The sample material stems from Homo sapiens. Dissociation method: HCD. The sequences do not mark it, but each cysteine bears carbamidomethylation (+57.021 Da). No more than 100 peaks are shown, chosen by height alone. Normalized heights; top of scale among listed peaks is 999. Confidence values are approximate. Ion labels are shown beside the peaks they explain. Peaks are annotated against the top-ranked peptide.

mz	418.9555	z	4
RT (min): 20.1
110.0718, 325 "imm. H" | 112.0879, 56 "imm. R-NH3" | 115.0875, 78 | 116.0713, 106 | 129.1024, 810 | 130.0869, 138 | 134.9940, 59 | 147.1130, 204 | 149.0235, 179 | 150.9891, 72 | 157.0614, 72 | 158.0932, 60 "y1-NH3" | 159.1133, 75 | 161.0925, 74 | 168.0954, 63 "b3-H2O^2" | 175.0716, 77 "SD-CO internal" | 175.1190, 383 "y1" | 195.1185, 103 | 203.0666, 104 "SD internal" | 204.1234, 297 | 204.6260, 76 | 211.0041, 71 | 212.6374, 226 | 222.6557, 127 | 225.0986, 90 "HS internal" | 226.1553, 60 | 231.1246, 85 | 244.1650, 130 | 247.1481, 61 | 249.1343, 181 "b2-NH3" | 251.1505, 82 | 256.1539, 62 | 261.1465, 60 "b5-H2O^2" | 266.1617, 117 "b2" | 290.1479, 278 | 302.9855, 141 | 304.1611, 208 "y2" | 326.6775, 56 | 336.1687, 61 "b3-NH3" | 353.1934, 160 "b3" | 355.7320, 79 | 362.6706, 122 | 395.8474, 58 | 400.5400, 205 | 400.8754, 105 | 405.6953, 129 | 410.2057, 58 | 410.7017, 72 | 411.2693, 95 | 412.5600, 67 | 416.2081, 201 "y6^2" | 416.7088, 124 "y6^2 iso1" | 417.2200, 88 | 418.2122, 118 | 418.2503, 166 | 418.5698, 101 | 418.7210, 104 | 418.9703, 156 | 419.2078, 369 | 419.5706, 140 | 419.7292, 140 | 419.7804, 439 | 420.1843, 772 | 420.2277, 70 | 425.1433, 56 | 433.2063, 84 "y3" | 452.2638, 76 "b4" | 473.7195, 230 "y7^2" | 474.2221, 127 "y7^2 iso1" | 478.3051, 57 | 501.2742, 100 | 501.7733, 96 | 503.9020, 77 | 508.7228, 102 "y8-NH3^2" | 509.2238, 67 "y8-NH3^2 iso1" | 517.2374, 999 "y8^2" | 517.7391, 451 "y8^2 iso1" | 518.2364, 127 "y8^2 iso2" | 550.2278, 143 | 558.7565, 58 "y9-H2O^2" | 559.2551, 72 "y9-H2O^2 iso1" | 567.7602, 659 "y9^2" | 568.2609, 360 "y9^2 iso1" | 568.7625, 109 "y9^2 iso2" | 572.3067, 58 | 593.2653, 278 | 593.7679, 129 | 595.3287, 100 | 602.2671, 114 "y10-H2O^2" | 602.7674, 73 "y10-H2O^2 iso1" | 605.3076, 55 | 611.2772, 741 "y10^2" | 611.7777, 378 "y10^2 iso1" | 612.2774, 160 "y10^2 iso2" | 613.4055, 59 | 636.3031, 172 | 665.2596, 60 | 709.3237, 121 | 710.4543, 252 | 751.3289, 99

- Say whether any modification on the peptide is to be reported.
  Nope.

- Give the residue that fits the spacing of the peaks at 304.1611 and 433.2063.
  The observed gap, 129.0452, agrees with the residue mass of glutamate (E), 129.0426.

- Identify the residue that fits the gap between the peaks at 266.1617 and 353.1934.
  A difference of 87.0317 is observed; it matches serine (S), residue mass 87.0320.

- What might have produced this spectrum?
  KHSVSTSDRNQEER
Match confidence: 0.99